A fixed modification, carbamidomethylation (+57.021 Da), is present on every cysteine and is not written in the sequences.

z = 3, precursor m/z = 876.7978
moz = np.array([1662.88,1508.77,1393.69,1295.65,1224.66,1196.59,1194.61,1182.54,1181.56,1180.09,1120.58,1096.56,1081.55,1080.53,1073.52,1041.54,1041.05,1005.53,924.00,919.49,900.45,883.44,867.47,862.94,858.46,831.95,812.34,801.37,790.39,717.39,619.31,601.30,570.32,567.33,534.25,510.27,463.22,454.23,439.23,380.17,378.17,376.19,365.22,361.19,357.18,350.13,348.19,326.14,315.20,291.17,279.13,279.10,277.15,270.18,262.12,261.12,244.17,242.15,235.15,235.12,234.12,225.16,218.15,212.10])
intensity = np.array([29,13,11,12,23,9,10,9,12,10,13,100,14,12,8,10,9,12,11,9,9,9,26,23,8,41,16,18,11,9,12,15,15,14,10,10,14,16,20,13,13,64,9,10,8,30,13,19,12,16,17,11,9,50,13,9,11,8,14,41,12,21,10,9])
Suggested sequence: GLVYDAYLAPNNLKPVVAEFYGSK [99%]
Modifications: none; Calculated monoisotopic mass: 2627.3635 Da; Mass error: +3.1 ppm; Backbone bonds with an ion: 13 of 23; Source protein: Serotransferrin (TF, P02787); Neutral mass: 2627.372 Da; Peptide ends: one end was not made by the enzyme; Residues whose order the peaks leave open: G1-V3, Y4-D5, P10-L13, P15-V16, A18-E19, G22-K24
Peak labels: 1096.56 -> y10+, 270.18 -> b3+, 831.95 -> y15++, 350.13 -> internal-YDA, 1662.88 -> y15+, 867.47 -> y16++, 1224.66 -> y11+, 439.23 -> internal-PNNL, 326.14 -> internal-PNN, 801.37 -> y7+, 454.23 -> y4+, 291.17 -> y3+, 601.30 -> y5+, 567.33 -> internal-PNNLK, 463.22 -> internal-DAYL, 378.17 -> internal-VYD, 348.19 -> internal-AYL, 1005.53 -> y18++, 619.31 -> b6+, 924.00 -> y17++, 1180.09 -> y21++, 1041.05 -> y19++, 900.45 -> y8+, 717.39 -> y13-H2O++, 858.46 -> y16-H2O++

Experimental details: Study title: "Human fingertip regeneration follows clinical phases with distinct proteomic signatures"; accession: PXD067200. The sample was obtained from Homo sapiens. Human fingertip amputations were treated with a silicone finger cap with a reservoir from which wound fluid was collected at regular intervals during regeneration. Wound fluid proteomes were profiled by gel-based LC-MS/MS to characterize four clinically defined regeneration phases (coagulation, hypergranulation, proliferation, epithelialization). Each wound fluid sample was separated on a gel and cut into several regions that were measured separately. Recorded for this sample: material: wound fluid; clinical group: fingertip amputation wound; treatment: silicone finger cap. Digest: trypsin. Instrument | Q Exactive HF.